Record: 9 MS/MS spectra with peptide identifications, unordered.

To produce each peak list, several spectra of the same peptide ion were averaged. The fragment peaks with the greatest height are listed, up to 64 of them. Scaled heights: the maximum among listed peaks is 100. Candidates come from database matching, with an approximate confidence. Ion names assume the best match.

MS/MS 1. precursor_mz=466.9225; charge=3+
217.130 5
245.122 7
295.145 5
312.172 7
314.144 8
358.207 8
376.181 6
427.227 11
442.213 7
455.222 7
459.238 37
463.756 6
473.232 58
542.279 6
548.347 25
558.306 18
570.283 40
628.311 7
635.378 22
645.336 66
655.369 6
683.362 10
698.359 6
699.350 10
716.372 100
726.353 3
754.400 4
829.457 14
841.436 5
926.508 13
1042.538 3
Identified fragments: 312.172 y2, 459.238 y3, 558.306 y4, 645.336 y5, 716.372 y6, 829.457 y7, 926.508 y8, 463.756 y8^2, 245.122 b2, 358.207 b3, 473.232 b4, 570.283 b5, 683.362 b6, 754.400 b7, 841.436 b8, 295.145 y2-17, 442.213 y3-17, 628.311 y5-17, 698.359 y6-18, 699.350 y6-17, 455.222 b4-18, 217.130 a2, 655.369 a6, 376.181 internal-FLD
Candidate: PFLDPIASVFHR [0.99]
Molecular formula: C67H99N17O16 | Residues the ladder does not order: P1-F2, H11-R12

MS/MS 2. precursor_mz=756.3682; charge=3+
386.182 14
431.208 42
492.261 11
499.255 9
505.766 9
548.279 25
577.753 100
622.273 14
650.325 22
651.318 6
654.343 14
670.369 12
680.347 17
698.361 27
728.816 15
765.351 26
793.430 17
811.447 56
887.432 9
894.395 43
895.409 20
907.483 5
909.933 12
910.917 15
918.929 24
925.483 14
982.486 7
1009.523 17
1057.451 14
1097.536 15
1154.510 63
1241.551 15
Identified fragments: 650.325 y5, 765.351 y6, 894.395 y7, 1057.451 y8, 1154.510 y9, 577.753 y9^2, 1241.551 y10, 728.816 y12^2, 918.929 y16^2, 431.208 b4, 698.361 b7, 811.447 b8, 925.483 b9, 909.933 y16-18^2, 680.347 b7-18, 793.430 b8-18, 907.483 b9-18, 1009.523 b10-17, 670.369 a7, 651.318 y5 isotope, 895.409 y7 isotope
Candidate: LSETPGLINTSPYEDGWM[Oxidation]IK [0.85] / LSETPGLINTSPYEDGW[Oxidation]MIK [0.10]
Same sequence; the site is what is uncertain.
Molecular formula: C101H155N23O34S | Residues the ladder does not order: L1-T4, P5-L7, G16-K20

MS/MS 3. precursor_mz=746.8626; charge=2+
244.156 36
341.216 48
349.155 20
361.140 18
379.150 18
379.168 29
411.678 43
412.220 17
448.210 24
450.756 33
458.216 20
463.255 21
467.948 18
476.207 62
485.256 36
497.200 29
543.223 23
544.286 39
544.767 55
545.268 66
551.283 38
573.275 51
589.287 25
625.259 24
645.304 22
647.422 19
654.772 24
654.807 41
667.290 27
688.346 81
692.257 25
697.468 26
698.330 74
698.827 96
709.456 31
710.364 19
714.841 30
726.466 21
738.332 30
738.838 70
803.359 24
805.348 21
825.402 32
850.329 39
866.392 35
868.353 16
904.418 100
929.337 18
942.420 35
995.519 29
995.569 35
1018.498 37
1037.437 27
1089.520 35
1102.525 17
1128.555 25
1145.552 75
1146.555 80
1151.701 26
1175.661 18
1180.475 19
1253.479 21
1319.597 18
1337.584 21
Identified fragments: 551.283 y4, 688.346 y5, 803.359 y6, 904.418 y7, 544.767 y9^2, 1145.552 y10, 573.275 y10^2, 654.807 y11^2, 698.330 y12^2, 476.207 b5, 589.287 b6, 805.348 b8, 942.420 b9, 1128.555 y10-17, 448.210 a5, 738.332 precursor-17^2, 379.150 internal-SYGA, 545.268 y9^2 isotope, 698.827 y12^2 isotope, 1146.555 y10 isotope
Candidate: PSYGALTDHQFTR [0.99]
Molecular formula: C66H97N19O21 | Protein: Methylenetetrahydrofolate reductase (NADH) 1 (Q9SE94) | Protein's organism: Zea mays | Residues the ladder does not order: Q10-R13

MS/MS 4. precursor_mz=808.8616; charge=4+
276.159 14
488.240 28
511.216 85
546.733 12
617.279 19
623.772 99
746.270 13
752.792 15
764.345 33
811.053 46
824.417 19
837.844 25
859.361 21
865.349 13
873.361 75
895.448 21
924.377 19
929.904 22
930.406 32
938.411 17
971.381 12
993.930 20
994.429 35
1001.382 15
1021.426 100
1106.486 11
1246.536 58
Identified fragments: 276.159 y2, 488.240 y4, 617.279 y5, 764.345 y6, 924.377 y7, 1021.426 y8, 511.216 y8^2, 546.733 y9^2, 1246.536 y11, 623.772 y11^2, 837.844 b16^2, 873.361 b17^2, 929.904 b18^2, 993.930 b19^2, 1106.486 b22^2, 746.270 internal-PC[Carbamidomethyl]FEPD, 930.406 b18^2 isotope, 994.429 b19^2 isotope
Candidate: LQAALEYAC[Carbamidomethyl]GHGADC[Carbamidomethyl]GAIQPGAPC[Carbamidomethyl]FEPDTR [0.90]
Molecular formula: C136H206N40O46S3 | Residues the ladder does not order: L1-G16, P20-G21, P27-D28, T29-R30

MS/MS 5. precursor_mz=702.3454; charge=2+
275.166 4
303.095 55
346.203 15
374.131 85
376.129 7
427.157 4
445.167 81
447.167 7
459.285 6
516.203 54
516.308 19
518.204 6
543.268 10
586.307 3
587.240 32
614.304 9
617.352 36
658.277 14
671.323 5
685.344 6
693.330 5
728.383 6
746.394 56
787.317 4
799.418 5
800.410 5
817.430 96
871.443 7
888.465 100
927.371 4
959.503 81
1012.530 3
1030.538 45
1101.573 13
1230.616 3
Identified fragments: 275.166 y2, 346.203 y3, 459.285 y4, 516.308 y5, 617.352 y6, 746.394 y7, 817.430 y8, 888.465 y9, 959.503 y10, 1030.538 y11, 1101.573 y12, 1230.616 y13, 303.095 b2, 374.131 b3, 445.167 b4, 516.203 b5, 587.240 b6, 658.277 b7, 787.317 b8, 728.383 y7-18, 799.418 y8-18, 800.410 y8-17, 871.443 y9-17, 1012.530 y11-18, 427.157 b4-18, 927.371 b10-18, 693.330 precursor-18^2
Candidate: [Acetyl]-MEAAAAAETGLAQK [0.99]
Molecular formula: C58H98N16O22S | Residues the ladder does not order: Q13-K14

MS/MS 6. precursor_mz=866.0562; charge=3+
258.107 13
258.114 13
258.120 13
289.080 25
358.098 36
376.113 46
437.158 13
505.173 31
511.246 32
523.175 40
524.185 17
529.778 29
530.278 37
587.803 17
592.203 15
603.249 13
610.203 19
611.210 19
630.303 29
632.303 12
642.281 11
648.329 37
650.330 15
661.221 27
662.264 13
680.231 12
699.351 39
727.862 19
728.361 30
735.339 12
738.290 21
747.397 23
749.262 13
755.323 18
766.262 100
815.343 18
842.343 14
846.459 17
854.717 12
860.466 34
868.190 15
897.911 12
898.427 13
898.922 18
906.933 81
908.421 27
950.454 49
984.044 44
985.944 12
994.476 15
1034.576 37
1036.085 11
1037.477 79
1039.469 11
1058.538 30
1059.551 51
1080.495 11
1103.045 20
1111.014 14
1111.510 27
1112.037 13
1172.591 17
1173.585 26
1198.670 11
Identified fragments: 648.329 y5, 747.397 y6, 846.459 y7, 1058.538 y9, 529.778 y9^2, 1172.591 y10, 699.351 y13^2, 727.862 y14^2, 906.933 y18^2, 950.454 y19^2, 1037.477 y21^2, 1111.014 y22^2, 289.080 b2, 376.113 b3, 523.175 b4, 610.203 b5, 897.911 y18-18^2, 898.427 y18-17^2, 358.098 b3-18, 505.173 b4-18, 592.203 b5-18, 766.262 b7-18, 258.107 internal-EQ, 437.158 internal-DSFS, 524.185 b4 isotope, 530.278 y9^2 isotope, 728.361 y14^2 isotope, 898.922 y18-17^2 isotope, 1111.510 y22^2 isotope
Candidate: [Acetyl]-MDSFSSSPSSSGPGANPDVVMEQIK [0.99]
Molecular formula: C108H170N28O42S2 | Residues the ladder does not order: M1-D2, P8-S11, P13-A15, P17-D18, M21-K25

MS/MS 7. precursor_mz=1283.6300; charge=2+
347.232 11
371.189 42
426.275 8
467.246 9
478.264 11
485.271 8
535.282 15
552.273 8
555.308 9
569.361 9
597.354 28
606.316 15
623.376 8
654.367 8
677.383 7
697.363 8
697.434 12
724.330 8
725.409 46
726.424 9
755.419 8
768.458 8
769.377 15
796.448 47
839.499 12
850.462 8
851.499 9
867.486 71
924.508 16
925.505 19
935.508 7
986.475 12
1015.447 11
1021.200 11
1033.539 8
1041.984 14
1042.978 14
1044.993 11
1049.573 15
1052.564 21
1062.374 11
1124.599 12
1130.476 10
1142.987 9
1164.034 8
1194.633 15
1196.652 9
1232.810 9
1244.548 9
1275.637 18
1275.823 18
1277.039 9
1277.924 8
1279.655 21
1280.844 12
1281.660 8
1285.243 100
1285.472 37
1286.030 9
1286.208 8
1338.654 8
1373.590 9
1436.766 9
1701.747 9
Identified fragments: 478.264 y4, 535.282 y5, 606.316 y6, 769.377 y7, 1015.447 y9, 1130.476 y10, 1041.984 y21^2, 371.189 b3, 597.354 b5, 654.367 b6, 725.409 b7, 796.448 b8, 867.486 b9, 924.508 b10, 1052.564 b11, 1194.633 b13, 1436.766 b15, 467.246 b4-17, 850.462 b9-17, 569.361 a5, 768.458 a8, 839.499 a9, 726.424 b7 isotope, 925.505 b10 isotope
Candidate: LQELLGAAAGQAAEIDDMYAGMLSK [0.99]
Molecular formula: C110H180N28O38S2 | Residues the ladder does not order: L1-E3, E14-I15, D17-M18, M22-K25

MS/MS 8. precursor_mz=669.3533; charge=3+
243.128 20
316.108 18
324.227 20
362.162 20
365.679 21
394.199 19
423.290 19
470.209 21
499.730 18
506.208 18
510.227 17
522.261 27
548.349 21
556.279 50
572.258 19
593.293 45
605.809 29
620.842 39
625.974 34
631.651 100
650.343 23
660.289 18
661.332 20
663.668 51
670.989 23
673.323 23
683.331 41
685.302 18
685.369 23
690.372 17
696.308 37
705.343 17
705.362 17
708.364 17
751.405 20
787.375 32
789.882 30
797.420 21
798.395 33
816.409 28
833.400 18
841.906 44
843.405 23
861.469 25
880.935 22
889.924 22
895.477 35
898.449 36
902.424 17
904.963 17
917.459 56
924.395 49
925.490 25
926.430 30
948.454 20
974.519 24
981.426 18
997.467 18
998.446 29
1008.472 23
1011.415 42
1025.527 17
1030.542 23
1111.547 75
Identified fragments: 522.261 y4, 593.293 y5, 365.679 y6^2, 787.375 y7, 394.199 y7^2, 1111.547 y10, 556.279 y10^2, 605.809 y11^2, 798.395 y14^2, 841.906 y15^2, 898.449 y16^2, 631.651 y17^3, 324.227 b3, 895.477 b8, 816.409 b15^2, 880.935 b16^2, 997.467 y9-17, 661.332 y12-17^2, 789.882 y14-17^2, 833.400 y15-17^2, 889.924 y16-17^2, 650.343 b6-18, 974.519 b9-18, 663.668 precursor-17^3, 683.331 internal-PLSQEQ
Candidate: LPLSQEQVPLNGHAFEAR [0.99]
Molecular formula: C89H140N26O27 | Residues the ladder does not order: Q5-Q7, P9-N11, A17-R18

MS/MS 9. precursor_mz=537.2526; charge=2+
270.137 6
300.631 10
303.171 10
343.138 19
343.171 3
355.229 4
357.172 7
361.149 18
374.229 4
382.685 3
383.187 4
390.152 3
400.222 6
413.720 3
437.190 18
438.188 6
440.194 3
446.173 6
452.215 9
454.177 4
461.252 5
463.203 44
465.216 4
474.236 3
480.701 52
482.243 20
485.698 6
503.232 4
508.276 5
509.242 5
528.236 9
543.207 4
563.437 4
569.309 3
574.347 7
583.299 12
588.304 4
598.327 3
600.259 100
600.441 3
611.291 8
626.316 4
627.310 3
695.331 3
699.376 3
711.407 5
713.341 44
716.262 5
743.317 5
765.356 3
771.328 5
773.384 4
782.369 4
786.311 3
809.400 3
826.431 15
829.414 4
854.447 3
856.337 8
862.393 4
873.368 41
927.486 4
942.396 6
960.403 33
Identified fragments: 303.171 y3, 463.203 y4, 600.259 y5, 300.631 y5^2, 713.341 y6, 357.172 y6^2, 873.368 y7, 437.190 y7^2, 960.403 y8, 480.701 y8^2, 361.149 b3, 474.236 b4, 611.291 b5, 771.328 b6, 446.173 y4-17, 856.337 y7-17, 942.396 y8-18, 343.138 b3-18, 583.299 a5, 743.317 a6, 528.236 precursor-18^2
Candidate: LSC[Carbamidomethyl]IHC[Carbamidomethyl]GAR [0.99]
Molecular formula: C42H72N16O13S2 | Residues the ladder does not order: G7-R9

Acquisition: The sample was taken from Zea mays. Fragmentation: CID.